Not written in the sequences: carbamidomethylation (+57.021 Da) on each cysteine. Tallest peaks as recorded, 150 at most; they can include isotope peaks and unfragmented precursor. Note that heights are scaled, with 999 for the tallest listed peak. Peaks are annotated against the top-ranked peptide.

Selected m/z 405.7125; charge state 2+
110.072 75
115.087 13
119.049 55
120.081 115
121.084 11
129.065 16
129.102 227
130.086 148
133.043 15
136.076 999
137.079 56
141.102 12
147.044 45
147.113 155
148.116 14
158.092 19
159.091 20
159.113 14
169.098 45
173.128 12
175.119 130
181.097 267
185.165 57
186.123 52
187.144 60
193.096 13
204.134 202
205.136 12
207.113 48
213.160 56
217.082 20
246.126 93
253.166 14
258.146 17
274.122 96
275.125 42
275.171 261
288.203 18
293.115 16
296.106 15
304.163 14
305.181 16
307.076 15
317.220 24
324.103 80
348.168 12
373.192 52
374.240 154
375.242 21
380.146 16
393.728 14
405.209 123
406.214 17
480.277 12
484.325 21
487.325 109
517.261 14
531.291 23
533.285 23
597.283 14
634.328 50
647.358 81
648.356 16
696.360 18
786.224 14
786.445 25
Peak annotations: y(1) +K 147.113 | y(2) +G 204.134 | y(3) +A 275.171 | y(4) +V 374.240 | y(5) +I 487.325 | y(6) +C 647.358 | b(2) +YC 324.103 | y(1)-H2O 129.102 | y(1)-NH3 130.086 | y(2)-H2O 186.123 | y(3)-NH3 258.146 | a(2) 296.106 | int. AG 129.065 | int. IV-CO 185.165 | int. IV 213.160 | int. CI-CO 246.126 | int. CI 274.122 | int. CIV 373.192 | imm C(cam) 133.043 | imm Y 136.076 | imm Y 13C 137.079 | y(1) 13C 148.116 | y(2) 13C 205.136 | int. CI 13C 275.125 | y(4) 13C 375.242 | y(6) 13C 648.356
Possible peptides:
1) YCIVAGK | 0.80
2) YCLVAGK | 0.20
I/L variants: identical fragment masses.

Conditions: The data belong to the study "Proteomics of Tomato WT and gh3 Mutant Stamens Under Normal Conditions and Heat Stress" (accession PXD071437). Biological source: Solanum lycopersicum. Experimental condition: strain: Micro-Tom; material: stamens from 10 mm floral buds. Proteins were subjected to digestion with trypsin. The mass spectrometer was Q Exactive.